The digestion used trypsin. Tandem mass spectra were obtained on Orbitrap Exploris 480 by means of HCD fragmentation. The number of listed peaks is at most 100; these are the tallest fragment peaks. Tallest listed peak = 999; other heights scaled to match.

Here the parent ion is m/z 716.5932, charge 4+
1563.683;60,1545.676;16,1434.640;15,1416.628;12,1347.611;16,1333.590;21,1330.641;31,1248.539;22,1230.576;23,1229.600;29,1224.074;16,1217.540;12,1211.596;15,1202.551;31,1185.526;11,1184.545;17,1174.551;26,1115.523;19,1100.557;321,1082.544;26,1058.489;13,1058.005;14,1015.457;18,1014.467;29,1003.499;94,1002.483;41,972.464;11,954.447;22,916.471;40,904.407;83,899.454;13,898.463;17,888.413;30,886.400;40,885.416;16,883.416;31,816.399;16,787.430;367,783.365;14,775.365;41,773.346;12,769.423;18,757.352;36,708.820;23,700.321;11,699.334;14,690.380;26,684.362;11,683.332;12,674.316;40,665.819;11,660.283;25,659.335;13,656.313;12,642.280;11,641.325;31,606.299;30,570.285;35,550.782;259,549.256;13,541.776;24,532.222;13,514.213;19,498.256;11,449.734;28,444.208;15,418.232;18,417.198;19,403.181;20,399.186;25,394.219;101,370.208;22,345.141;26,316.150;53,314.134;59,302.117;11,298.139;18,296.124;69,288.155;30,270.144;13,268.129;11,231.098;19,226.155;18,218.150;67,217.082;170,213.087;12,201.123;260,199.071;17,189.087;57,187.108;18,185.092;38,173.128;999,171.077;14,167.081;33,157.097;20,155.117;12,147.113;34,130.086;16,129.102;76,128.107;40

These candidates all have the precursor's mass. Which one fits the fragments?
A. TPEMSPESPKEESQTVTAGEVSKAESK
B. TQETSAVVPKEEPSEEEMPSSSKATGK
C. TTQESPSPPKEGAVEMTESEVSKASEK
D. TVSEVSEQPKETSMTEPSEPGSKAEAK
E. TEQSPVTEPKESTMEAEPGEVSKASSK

Option D.

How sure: near certain, 99%
Fragment annotation: y1 (147.113) | y2 (218.150) | y4 (418.232) | y7 (690.380) | y8 (787.430) | y8++ (394.219) | y9 (916.471) | y10 (1003.499) | y11 (1100.557) | y11++ (550.782) | y12 (1229.600) | y13 (1330.641) | y19++ (1002.483) | y22++ (1174.551) | y22+++ (783.365) | y23++ (1224.074) | y23+++ (816.399) | y25+++ (888.413) | b2 (201.123) | b3 (288.155) | b4 (417.198) | y1-H2O (129.102) | y1-NH3 (130.086) | y8-H2O (769.423) | y9-H2O (898.463) | y9-NH3 (899.454) | y9-H2O++ (449.734) | y11-H2O (1082.544) | y11-H2O++ (541.776) | y12-H2O (1211.596) | y12-H2O++ (606.299) | y20-NH3++ (1058.005) | b3-H2O (270.144) | b4-H2O (399.186) | b5-H2O (498.256) | a2 (173.128) | internal-PS-CO (157.097) | internal-PS-H2O (167.081) | internal-TS-H2O (171.077) | internal-PS (185.092) | internal-VS (187.108) | internal-TS (189.087) | internal-SE-H2O (199.071) | internal-ET-H2O (213.087) | internal-SE (217.082) | internal-PK (226.155) | internal-ET (231.098) | internal-EPS-H2O (296.124) | internal-VSE-H2O (298.139) | internal-EPS (314.134) | internal-VSE (316.150) | internal-SEQ (345.141) | internal-PGSK (370.208) | internal-SEVS (403.181) | internal-VSEQ (444.208) | internal-PGSKAE (570.285) | internal-PKETSM (674.316)